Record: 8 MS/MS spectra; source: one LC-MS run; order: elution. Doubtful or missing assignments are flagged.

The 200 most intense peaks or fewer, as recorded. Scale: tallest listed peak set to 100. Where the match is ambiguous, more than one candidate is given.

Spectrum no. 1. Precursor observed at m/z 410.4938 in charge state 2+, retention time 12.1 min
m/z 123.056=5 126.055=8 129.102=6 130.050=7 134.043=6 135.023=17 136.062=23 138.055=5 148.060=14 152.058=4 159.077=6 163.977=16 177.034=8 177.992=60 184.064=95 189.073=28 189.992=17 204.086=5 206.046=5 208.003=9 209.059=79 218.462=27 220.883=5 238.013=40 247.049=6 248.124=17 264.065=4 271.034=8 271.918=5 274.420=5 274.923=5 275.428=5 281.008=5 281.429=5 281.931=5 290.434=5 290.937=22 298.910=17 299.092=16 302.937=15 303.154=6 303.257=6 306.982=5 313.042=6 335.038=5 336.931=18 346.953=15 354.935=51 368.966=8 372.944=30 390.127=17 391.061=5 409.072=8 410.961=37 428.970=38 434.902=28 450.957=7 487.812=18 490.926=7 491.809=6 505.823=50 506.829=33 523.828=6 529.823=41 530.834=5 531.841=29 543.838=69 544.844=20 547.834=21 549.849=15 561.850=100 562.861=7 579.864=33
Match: unassigned

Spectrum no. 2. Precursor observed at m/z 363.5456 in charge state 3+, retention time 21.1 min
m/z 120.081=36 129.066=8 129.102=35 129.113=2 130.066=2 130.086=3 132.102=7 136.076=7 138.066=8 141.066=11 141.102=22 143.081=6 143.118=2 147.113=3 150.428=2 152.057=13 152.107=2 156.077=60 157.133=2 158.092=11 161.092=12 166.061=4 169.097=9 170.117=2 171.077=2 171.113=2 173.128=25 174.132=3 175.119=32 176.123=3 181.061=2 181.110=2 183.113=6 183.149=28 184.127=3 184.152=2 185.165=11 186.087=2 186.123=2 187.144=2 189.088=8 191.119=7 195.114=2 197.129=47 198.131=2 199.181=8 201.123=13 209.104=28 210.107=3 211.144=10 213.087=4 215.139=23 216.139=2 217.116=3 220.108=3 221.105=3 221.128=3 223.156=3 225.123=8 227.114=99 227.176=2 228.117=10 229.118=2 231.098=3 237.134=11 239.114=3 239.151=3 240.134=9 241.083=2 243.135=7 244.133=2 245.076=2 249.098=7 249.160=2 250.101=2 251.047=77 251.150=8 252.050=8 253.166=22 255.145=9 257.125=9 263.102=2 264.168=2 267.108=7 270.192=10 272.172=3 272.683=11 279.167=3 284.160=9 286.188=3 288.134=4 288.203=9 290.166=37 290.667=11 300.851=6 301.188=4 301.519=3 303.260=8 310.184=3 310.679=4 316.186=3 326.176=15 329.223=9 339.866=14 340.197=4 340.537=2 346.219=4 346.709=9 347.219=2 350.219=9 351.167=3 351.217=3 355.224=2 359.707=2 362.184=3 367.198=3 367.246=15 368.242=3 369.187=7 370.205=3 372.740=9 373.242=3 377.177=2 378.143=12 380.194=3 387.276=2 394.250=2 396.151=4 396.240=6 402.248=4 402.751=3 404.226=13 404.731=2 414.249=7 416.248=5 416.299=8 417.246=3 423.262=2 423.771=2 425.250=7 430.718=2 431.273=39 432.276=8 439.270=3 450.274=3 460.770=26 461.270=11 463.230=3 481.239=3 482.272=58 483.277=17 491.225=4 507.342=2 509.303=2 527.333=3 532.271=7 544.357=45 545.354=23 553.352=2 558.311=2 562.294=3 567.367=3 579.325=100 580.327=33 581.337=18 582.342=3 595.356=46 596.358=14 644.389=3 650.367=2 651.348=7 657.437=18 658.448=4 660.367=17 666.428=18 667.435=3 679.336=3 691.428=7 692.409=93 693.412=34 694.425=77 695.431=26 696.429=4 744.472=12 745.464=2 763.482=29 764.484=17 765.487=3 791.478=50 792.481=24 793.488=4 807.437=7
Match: LAPDLGPLHR (0.30)
Fragment ions: y5+ = 579.325, y6+ = 692.409, y5++ = 290.166, y6+ iso1 = 693.412, y5+ iso1 = 580.327, y1+ = 175.119, y7++ = 404.226, y1-NH3+ = 158.092, y5++ iso1 = 290.667, y6++ = 346.709, y7+ = 807.437, y3+ = 425.250, y5-NH3+ = 562.294, y1+ iso1 = 176.123, y7++ iso1 = 404.731, b3-H2O+ = 264.168, a2+ = 157.133, imm(R) = 129.113

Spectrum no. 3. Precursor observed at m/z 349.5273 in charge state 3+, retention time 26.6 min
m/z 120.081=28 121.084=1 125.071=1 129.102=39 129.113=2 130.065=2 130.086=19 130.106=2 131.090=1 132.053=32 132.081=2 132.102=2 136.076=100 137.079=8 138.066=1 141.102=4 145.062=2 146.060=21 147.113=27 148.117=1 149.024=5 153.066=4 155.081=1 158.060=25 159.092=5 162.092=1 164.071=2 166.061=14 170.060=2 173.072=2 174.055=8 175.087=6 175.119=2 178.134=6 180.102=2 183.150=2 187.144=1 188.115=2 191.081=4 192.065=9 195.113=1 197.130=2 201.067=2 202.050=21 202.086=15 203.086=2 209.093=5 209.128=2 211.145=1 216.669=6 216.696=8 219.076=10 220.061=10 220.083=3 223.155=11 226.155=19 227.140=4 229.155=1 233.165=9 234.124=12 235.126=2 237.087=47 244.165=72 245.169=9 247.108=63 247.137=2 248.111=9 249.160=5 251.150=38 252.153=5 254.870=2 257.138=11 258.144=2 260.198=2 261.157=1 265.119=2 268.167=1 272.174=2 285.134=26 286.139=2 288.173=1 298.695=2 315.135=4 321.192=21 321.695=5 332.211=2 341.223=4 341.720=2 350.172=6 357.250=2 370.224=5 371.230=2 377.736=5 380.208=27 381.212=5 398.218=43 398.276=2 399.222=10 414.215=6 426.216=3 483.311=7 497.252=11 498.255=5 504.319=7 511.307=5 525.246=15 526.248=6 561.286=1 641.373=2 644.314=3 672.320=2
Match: EYLHFIPK (0.95)
Elemental formula: C52H75N11O12
Explained intensity: 43%
Order taken from the database: E1-Y2
Fragment ions: imm(Y) = 136.076, y2+ = 244.165, int(LHF) = 398.218, y1-H2O+ = 129.102, imm(F) = 120.081, y1+ = 147.113, y5++ = 321.192, y2-H2O+ = 226.155, y1-NH3+ = 130.086, b4-H2O+ = 525.246, int(LHF) iso1 = 399.222, y2+ iso1 = 245.169, imm(Y) iso1 = 137.079, y4+ = 504.319, int(YLH) = 414.215, b4-H2O+ iso1 = 526.248, y5++ iso1 = 321.695, y6++ = 377.736, y2-NH3+ = 227.140, y3+ = 357.250, y5+ = 641.373, a2+ = 265.119, b5-H2O+ = 672.320, int(YLHF) = 561.286, y1-NH3+ iso1 = 131.090, y1+ iso1 = 148.117, imm(F) iso1 = 121.084

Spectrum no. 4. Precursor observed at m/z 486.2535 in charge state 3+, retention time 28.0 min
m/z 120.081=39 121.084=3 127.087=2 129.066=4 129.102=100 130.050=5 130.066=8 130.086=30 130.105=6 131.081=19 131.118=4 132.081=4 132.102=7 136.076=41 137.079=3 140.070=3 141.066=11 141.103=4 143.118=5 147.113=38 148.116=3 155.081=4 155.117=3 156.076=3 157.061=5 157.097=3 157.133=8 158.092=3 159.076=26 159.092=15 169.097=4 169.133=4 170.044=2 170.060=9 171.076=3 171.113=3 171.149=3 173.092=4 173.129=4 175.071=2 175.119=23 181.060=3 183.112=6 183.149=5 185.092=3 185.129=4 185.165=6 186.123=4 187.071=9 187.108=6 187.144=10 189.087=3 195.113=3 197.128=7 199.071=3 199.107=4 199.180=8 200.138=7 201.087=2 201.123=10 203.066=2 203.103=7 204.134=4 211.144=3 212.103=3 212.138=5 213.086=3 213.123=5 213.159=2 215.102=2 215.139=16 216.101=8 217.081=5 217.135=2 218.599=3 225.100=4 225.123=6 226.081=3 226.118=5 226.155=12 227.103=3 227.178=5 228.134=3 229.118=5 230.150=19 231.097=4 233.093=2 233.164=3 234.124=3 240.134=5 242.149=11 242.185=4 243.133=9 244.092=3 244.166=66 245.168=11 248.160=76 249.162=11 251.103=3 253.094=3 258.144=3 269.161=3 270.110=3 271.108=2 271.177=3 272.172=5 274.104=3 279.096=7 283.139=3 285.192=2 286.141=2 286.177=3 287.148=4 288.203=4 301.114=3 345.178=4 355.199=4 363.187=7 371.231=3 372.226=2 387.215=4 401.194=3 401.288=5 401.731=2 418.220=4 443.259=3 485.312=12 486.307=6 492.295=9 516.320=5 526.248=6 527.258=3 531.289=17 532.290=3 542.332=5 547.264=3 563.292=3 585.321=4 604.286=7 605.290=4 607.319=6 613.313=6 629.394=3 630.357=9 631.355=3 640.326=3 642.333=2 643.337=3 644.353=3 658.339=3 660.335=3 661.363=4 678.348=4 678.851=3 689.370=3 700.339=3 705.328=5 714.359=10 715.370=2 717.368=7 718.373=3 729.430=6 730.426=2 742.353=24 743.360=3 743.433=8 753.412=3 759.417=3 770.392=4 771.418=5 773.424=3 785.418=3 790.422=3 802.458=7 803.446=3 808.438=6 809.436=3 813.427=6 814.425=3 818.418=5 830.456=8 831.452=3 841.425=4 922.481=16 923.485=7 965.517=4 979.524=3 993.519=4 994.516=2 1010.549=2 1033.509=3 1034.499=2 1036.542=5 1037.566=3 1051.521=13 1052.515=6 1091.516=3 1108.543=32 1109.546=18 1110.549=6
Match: TGENFRLIYDTK (0.99)
Elemental formula: C65H101N17O21
Explained intensity: 33%
Order taken from the database: N4-R6
Fragment ions: y1-H2O+ = 129.102, y2+ = 248.160, imm(Y) = 136.076, imm(F) = 120.081, y1+ = 147.113, y1-NH3+ = 130.086, b2+ = 159.076, y2-H2O+ = 230.150, a2+ = 131.081, b2-H2O+ = 141.066, y2+ iso1 = 249.162, y3+ = 363.187, y4+ = 526.248, b7+ = 818.418, b6+ = 705.328, y9++ = 585.321, y3-H2O+ = 345.178, y11++ = 678.348, int(NFR) = 418.220, y3-H2O++ = 173.092, b7-NH3++ = 401.194, int(ENFR) = 547.264, b3-H2O+ = 270.110, y8-H2O+ = 1037.566, y1+ iso1 = 148.116, imm(F) iso1 = 121.084, imm(Y) iso1 = 137.079, y11++ iso1 = 678.851, a7+ = 790.422, int(GEN) = 301.114

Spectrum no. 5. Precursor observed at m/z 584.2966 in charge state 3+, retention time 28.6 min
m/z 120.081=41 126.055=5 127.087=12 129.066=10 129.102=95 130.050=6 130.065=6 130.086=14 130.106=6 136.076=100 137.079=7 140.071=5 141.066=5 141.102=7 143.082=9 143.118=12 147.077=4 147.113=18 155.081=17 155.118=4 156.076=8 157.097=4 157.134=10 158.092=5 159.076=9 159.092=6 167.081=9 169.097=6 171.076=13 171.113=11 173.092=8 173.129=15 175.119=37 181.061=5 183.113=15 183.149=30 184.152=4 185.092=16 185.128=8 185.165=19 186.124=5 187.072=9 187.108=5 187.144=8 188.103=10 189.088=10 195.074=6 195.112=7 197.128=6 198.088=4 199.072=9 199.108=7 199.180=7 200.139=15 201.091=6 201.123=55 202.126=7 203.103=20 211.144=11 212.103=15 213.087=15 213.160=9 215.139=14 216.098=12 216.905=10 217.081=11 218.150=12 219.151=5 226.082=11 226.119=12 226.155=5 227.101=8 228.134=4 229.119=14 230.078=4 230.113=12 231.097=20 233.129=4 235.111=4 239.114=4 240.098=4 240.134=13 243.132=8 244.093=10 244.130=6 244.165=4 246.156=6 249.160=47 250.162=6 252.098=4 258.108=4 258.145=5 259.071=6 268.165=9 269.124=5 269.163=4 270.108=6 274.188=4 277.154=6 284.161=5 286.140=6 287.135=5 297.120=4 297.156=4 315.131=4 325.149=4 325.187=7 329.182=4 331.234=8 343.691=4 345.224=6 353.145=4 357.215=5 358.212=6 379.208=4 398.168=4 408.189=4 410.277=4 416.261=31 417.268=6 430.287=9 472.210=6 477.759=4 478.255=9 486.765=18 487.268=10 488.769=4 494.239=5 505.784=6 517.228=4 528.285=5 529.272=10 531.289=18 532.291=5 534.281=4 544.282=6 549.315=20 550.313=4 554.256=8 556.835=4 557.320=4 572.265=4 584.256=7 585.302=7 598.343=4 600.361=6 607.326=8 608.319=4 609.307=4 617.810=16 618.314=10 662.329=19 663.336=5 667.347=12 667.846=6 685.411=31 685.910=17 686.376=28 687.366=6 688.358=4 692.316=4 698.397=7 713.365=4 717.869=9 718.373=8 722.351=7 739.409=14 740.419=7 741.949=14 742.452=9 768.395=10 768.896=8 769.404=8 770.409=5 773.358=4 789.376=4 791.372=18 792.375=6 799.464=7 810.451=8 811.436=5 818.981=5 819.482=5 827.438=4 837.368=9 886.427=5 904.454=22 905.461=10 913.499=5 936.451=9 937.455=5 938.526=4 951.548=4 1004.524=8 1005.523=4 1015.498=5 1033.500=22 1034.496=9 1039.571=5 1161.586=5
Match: NTTTVFDQEGLDRVR (0.90)
Elemental formula: C73H119N23O27
Explained intensity: 14%
Order taken from the database: N1-T2, Q8-E9, G10-D12
Fragment ions: imm(F) = 120.081, y1+ = 175.119, y8++ = 486.765, y10++ = 617.810, y11++ = 667.347, b2+ = 216.098, a2+ = 188.103, y10++ iso1 = 618.314, y8++ iso1 = 487.268, y13++ = 768.395, y8-NH3++ = 478.255, y12++ = 717.869, b2-NH3+ = 199.072, y3+ = 430.287, y12++ iso1 = 718.373, y13++ iso2 = 769.404, y13++ iso1 = 768.896, y6-NH3+ = 698.397, y6++ = 358.212, y11++ iso1 = 667.846, y9++ = 544.282, y1-NH3+ = 158.092, y4-NH3+ = 528.285, y8-H2O++ = 477.759, y2+ = 274.188, y7-NH3+ = 827.438, b2-H2O+ = 198.088, y10-NH3++ = 609.307

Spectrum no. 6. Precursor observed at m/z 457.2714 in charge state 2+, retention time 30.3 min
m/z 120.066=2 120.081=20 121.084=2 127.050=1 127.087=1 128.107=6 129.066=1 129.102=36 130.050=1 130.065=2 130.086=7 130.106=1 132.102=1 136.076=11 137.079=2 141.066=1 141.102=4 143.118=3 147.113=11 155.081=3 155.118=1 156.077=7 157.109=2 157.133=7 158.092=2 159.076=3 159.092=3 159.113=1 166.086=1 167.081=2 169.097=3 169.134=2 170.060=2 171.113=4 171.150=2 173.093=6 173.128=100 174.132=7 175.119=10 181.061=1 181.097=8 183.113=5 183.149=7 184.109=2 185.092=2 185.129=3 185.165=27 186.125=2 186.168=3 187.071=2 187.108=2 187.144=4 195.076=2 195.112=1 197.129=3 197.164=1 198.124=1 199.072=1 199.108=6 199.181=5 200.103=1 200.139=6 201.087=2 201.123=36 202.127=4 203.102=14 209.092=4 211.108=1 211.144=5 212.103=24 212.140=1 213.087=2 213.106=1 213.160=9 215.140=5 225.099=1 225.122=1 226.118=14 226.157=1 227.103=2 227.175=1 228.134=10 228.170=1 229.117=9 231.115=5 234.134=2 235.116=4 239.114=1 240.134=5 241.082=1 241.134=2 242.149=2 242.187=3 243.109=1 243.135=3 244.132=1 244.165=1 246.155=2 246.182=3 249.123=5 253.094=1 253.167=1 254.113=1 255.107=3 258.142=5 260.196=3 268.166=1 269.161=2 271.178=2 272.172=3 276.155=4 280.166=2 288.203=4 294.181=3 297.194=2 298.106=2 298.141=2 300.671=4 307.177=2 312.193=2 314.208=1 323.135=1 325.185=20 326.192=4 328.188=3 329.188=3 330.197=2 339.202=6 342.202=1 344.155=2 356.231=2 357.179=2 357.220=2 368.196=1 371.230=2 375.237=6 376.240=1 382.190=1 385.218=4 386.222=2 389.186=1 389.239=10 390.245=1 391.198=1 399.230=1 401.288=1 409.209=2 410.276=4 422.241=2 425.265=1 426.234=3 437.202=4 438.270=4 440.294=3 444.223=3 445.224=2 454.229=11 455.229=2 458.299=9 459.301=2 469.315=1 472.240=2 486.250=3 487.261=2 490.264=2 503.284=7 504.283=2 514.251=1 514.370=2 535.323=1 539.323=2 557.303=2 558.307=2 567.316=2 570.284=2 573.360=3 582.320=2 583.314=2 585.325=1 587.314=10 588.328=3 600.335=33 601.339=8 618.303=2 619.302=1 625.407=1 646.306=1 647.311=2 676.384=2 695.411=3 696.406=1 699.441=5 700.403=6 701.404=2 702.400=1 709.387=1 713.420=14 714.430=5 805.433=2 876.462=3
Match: SILPNLEK (0.95)
Elemental formula: C41H72N10O13
Explained intensity: 39%
Order taken from the database: S1-I2
Fragment ions: a2+ = 173.128, b2+ = 201.123, y1-H2O+ = 129.102, y5+ = 600.335, int(LPN) = 325.185, y6+ = 713.420, y1+ = 147.113, int(PNLE) = 454.229, y3+ = 389.239, y5+ iso1 = 601.339, y1-NH3+ = 130.086, a2+ iso1 = 174.132, y4+ = 503.284, y2-H2O+ = 258.142, y6+ iso1 = 714.430, b2-H2O+ = 183.113, b2+ iso1 = 202.127, y2+ = 276.155, int(ILPN) = 438.270, y5++ = 300.671, y6-H2O+ = 695.411, y4+ iso1 = 504.283, int(PNLE) iso1 = 455.229, y5-H2O+ = 582.320, y5-NH3+ = 583.314, y3-H2O+ = 371.230, int(NLE) = 357.179, y3+ iso1 = 390.245, b3+ = 314.208

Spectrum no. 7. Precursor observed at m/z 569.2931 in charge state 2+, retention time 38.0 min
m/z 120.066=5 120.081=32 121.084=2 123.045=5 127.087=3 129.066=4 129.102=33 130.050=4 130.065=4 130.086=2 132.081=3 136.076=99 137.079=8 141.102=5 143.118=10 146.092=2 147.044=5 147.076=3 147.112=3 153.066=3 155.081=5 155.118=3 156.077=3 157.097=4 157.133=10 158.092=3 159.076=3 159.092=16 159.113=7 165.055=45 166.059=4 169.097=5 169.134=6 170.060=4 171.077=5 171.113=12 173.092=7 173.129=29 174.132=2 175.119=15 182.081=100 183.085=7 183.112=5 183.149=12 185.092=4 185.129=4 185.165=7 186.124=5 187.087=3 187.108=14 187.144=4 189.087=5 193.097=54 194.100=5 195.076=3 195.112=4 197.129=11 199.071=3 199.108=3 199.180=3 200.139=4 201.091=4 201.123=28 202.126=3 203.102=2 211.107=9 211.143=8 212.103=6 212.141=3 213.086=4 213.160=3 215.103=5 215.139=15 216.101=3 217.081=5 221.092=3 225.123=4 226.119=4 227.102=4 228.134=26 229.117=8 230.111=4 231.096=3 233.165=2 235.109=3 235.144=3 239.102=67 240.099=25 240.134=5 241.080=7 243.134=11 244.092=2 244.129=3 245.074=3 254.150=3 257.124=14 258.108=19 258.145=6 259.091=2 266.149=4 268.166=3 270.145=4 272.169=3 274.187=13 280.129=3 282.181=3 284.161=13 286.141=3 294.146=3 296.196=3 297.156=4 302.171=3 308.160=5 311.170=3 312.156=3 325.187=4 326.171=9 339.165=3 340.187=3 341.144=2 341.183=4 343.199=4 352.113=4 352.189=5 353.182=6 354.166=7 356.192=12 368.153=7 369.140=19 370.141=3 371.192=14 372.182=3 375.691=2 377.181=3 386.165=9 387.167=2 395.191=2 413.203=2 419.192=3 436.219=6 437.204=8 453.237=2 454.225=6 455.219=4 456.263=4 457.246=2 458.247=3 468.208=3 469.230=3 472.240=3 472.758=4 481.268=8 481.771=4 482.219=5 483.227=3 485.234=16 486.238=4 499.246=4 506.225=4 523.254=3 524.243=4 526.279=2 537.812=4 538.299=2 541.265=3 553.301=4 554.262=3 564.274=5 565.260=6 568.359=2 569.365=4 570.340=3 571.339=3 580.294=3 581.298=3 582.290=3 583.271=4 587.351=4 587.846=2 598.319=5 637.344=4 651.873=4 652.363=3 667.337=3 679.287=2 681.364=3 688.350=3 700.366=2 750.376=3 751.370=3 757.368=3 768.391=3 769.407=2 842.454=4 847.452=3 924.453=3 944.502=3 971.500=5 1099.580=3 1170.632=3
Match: VQQELTSLGY (0.90)
Elemental formula: C50H80N12O18
Explained intensity: 31%
Order taken from the database: V1-Q2, T6-S7
Fragment ions: y1+ = 182.081, imm(Y) = 136.076, y2+ = 239.102, b2+ = 228.134, b4+ = 485.234, int(QEL) = 371.192, int(LTS-H2O) = 284.161, b3+ = 356.192, int(QQE) = 386.165, b2-NH3+ = 211.107, imm(Y) iso1 = 137.079, y1+ iso1 = 183.085, int(QQE-H2O) = 368.153, int(QEL-H2O) = 353.182, int(SLG) = 258.145, int(SLG-H2O) = 240.134, y3+ = 352.189, b5+ = 598.319, b4+ iso1 = 486.238, a2+ = 200.139, int(QQEL) = 499.246, b7-H2O+ = 768.391, b4-NH3+ = 468.208, y2-H2O+ = 221.092, int(QELT) = 472.240, int(LTS) = 302.171, b3-NH3+ = 339.165, int(QQE) iso1 = 387.167

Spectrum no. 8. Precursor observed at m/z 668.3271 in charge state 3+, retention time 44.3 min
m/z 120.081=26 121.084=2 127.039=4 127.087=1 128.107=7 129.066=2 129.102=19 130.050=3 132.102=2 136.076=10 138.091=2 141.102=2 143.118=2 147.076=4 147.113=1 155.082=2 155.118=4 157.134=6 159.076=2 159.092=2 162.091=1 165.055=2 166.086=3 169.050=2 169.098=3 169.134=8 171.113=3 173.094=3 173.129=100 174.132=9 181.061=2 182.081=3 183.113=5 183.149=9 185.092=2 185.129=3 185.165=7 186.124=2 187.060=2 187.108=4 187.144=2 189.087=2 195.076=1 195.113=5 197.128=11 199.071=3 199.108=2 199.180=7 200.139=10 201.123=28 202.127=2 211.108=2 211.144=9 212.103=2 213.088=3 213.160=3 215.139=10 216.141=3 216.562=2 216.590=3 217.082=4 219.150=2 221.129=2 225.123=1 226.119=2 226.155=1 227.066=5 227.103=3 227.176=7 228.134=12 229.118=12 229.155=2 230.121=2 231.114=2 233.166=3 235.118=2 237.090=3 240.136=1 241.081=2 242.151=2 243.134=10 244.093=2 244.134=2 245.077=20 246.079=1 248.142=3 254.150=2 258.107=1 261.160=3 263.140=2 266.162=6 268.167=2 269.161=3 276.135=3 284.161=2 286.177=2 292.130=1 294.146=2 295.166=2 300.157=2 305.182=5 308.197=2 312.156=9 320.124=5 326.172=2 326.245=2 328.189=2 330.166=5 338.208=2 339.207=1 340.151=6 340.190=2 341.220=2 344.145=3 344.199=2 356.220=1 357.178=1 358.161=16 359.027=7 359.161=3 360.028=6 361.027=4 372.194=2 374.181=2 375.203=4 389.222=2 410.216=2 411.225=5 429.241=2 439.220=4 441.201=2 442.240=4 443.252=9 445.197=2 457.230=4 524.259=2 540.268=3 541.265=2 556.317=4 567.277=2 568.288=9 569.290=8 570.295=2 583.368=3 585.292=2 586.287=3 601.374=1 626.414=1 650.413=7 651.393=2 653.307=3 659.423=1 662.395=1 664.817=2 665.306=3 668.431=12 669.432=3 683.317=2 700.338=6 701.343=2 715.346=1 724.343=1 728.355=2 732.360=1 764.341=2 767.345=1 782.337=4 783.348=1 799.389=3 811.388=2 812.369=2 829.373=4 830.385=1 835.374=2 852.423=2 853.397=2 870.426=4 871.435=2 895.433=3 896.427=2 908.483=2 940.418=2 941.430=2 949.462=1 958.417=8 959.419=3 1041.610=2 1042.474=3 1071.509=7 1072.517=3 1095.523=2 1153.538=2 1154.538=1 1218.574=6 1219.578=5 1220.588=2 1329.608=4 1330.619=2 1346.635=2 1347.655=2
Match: unknown

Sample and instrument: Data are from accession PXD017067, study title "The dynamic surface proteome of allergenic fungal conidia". Sample details: organism: Alternaria alternata; material: resting conidia. The peptides result from digestion with trypsin. MS/MS acquired on Q Exactive.